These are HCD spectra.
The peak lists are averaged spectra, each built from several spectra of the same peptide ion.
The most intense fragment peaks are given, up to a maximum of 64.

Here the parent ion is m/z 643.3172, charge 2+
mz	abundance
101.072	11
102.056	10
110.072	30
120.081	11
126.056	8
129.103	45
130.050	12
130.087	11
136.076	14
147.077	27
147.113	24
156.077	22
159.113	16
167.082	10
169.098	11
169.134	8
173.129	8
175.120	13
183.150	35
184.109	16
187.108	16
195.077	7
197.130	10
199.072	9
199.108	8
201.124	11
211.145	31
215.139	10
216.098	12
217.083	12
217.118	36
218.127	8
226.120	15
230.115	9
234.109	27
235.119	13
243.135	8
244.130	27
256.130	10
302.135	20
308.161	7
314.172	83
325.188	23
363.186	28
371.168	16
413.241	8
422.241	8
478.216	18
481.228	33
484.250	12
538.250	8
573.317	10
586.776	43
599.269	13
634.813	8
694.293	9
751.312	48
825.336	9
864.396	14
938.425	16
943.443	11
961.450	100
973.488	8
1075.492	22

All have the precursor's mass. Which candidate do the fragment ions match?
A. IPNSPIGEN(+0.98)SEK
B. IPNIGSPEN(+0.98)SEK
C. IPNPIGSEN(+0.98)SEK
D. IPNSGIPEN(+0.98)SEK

Selected: C, IPNPIGSEN(+0.98)SEK. b and y ions matched in the spectrum: 10 for A, 10 for B, 14 for C and 10 for D.

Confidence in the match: confident, 99%
Peak labels:
| m/z | ion |
|---|---|
| 147.113 | y1 |
| 363.186 | y3 |
| 478.216 | y4 |
| 694.293 | y6 |
| 751.312 | y7 |
| 864.396 | y8 |
| 961.450 | y9 |
| 481.228 | y9²⁺ |
| 1075.492 | y10 |
| 538.250 | y10²⁺ |
| 586.776 | y11²⁺ |
| 211.145 | b2 |
| 325.188 | b3 |
| 422.241 | b4 |
| 129.103 | y1-H2O |
| 130.087 | y1-NH3 |
| 943.443 | y9-H2O |
| 308.161 | b3-NH3 |
| 183.150 | a2 |
| 199.072 | internal SE-H2O |
| 217.083 | internal SE |
| 599.269 | internal PIGSEN(+0.98) |
| 102.056 | imm E |